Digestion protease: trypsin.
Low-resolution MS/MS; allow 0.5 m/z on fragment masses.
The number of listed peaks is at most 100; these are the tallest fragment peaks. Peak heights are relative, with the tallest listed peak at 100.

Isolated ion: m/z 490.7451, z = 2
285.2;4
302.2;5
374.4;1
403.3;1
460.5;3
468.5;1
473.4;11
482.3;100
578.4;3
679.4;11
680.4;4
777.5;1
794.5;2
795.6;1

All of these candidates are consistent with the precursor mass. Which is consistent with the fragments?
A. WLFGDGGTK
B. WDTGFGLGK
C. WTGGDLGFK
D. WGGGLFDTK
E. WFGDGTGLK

B
Matched b and y ions stand at 1 for A, 8 for B, 1 for C, 2 for D and 1 for E.

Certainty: very strong, 99%
Annotated peaks: {"679.4": "y7", "302.2": "b2", "680.4": "y7 iso1", "285.2": "b2-NH3", "460.5": "b4", "578.4": "y6", "794.5": "y8", "403.3": "b3", "795.6": "y8 iso1", "374.4": "y4"}